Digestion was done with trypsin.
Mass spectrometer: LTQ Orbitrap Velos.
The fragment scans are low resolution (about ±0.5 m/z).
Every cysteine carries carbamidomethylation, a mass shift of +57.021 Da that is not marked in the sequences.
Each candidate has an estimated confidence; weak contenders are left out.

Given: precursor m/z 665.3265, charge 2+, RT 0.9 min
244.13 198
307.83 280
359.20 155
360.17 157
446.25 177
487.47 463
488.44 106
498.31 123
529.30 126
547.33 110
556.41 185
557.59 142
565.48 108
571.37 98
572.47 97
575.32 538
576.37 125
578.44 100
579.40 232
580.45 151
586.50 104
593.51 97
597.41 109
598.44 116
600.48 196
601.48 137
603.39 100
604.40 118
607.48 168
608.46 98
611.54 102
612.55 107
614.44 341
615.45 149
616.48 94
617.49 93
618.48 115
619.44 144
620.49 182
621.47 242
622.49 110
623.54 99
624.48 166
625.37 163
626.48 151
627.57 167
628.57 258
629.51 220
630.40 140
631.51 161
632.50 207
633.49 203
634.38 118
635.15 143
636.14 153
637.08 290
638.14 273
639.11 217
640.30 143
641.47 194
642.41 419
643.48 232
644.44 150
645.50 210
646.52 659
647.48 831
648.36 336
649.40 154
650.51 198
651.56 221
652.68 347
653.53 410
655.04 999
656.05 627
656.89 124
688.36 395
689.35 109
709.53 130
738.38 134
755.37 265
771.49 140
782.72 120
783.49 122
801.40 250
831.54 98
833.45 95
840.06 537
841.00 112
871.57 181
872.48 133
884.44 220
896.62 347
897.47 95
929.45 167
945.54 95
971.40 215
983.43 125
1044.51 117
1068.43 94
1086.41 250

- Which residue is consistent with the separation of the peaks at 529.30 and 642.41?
  The difference is 113.11, which corresponds to leucine or isoleucine (L/I), residue mass 113.08.

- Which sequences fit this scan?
  1. GDLDQLIESDPK 99%

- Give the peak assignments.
  575.32 y5; 642.41 b6; 688.36 y6; 755.37 b7; 801.40 y7; 1086.41 b10; 643.48 b6 iso1; 884.44 b8; 971.40 b9; 244.13 y2; 446.25 y4; 929.45 y8; 359.20 y3; 738.38 b7-NH3; 529.30 b5; 576.37 y5 iso1; 1044.51 y9; 689.35 y6 iso1; 1068.43 b10-H2O

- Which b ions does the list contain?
  b5, b6, b7, b8, b9 and b10.

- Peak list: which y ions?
  y2, y3, y4, y5, y6, y7, y8 and y9.

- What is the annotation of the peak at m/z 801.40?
  At m/z 801.40: y7, corresponding to the last 7 residues (LIESDPK), charge 1+.

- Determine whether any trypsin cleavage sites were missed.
  None present.